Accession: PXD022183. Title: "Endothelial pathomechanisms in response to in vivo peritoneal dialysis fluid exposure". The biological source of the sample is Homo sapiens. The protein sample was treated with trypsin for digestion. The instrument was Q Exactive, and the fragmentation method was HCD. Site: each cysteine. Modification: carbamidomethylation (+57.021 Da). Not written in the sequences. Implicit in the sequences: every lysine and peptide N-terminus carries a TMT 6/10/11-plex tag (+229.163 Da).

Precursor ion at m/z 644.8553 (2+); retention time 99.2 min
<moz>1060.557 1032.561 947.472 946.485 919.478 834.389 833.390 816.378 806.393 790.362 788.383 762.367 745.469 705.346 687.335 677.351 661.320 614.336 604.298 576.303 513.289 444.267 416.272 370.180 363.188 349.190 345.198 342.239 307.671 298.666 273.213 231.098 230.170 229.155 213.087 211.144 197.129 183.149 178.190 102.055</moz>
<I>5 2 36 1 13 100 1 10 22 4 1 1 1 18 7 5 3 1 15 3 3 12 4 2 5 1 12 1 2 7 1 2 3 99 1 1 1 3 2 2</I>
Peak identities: imm(E) = 102.06, y2-H2O = 211.14, internal TE-H2O = 213.09, y2 = 229.16, tag ion = 230.17, internal TE = 231.10, y3 = 342.24, b1 = 345.20, a2 = 416.27, b2 = 444.27, a3 = 576.30, b3 = 604.30, a4 = 677.35, b4-H2O = 687.34, b4 = 705.35, a5 = 806.39, b5-H2O = 816.38, b5 = 834.39, a6 = 919.48, b6 = 947.47, a7 = 1032.56, b7 = 1060.56
Proposed peptide: DVCTELLPL
Chance of being right: 99%
Runners-up: none in contention
Modified residues: only the fixed ones
Precursor mass error: +1.0 ppm
Bond coverage: 7 of 8
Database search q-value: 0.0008
Source protein: Carbonyl reductase [NADPH] 1 (CBR1, P16152)
Residues: 120-128
Neutral mass: 1287.696 Da
Order not fixed by the main ion series: P8-L9